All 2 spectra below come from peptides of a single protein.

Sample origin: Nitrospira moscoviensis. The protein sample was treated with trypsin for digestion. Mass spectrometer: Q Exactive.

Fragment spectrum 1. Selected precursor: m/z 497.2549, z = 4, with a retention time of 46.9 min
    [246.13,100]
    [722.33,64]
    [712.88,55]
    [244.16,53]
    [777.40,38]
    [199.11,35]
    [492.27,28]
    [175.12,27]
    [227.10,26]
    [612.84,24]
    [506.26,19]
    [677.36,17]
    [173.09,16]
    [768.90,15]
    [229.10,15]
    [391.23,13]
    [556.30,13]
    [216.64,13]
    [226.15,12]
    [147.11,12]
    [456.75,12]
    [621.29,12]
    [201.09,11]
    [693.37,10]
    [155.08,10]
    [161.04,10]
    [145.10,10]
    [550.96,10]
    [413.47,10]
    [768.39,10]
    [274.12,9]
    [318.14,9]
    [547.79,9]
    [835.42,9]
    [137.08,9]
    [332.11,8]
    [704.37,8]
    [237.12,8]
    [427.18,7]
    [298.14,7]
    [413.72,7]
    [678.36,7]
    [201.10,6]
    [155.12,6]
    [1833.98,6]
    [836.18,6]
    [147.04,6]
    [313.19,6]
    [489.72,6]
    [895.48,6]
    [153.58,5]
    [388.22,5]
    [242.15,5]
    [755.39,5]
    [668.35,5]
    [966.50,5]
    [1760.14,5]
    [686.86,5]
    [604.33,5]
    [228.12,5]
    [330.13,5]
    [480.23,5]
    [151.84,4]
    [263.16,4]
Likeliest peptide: ATYPEAELQAHLTETRR, 99%
Annotated peaks:
mz,ion
145.10,a2+
155.08,b2-H2O+
173.09,b2+
175.12,y1+
216.64,y3++
298.14,int(PEA)
313.19,int(LQA)
318.14,b3-H2O+
330.13,int(EAE)
388.22,y6++
413.47,y14++++
413.72,y14++++ isotope
427.18,int(PEAE)
456.75,y7++
492.27,y8++
547.79,y9-NH3++
550.96,y14+++
556.30,y9++
604.33,y10-NH3++
612.84,y10++
677.36,y11++
704.37,y12-NH3++
712.88,y12++
768.39,y13-H2O++
768.90,y13-H2O++ isotope
777.40,y13++
895.48,y7-NH3+
966.50,y8-NH3+
Probable second peptide in the scan: C[+57.0215]LTDDFPK (2+), giving y1+ 147.11, y2+ 244.16, b2+ 274.12, y3+ 391.23, y4+ 506.26, y5+ 621.29, y6+ 722.33, y7+ 835.42

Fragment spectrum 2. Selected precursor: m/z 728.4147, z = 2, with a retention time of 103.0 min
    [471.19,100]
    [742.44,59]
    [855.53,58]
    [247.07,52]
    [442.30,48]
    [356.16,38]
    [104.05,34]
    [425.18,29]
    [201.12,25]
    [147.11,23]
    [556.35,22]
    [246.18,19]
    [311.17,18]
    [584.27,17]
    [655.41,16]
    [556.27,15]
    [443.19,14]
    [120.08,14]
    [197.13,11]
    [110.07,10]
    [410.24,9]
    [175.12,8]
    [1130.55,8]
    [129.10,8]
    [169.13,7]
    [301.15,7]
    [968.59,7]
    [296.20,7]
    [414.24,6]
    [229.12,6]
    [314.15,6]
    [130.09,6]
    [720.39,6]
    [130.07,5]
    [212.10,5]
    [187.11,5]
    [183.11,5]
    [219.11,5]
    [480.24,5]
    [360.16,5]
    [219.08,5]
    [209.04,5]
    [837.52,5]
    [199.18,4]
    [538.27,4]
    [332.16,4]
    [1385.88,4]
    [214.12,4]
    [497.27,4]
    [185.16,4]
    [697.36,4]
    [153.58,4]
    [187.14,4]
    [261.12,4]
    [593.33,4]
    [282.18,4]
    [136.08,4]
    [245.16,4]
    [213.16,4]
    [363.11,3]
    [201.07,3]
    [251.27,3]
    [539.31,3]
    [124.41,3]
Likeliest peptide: QLMDILSVNPVVK, 99%
Annotated peaks:
mz,ion
104.05,immonium M
129.10,y1-H2O+
130.09,y1-NH3+
147.11,y1+
169.13,int(PV-CO)
183.11,int(LS-H2O)
187.11,int(SV)
197.13,int(PV)
201.12,int(LS)
212.10,int(NP)
214.12,int(VN)
219.08,int(MD-CO)
229.12,int(DI)
246.18,y2+
247.07,int(MD)
296.20,int(PVV)
301.15,int(SVN)
311.17,int(VNP)
356.16,b3-NH3+
360.16,int(LMD)
410.24,int(VNPV)
414.24,int(LSVN)
442.30,y4+
471.19,b4-NH3+
584.27,b5-NH3+
655.41,y6+
697.36,b6-NH3+
742.44,y7+
837.52,y8-H2O+
855.53,y8+

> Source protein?
Uncharacterized protein (NITMOv2_2063, A0A0K2GC07).

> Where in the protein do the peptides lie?
ATYPEAELQAHLTETRR (36-52), QLMDILSVNPVVK (53-65).

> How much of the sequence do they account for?
30 of 121 residues covered (25%).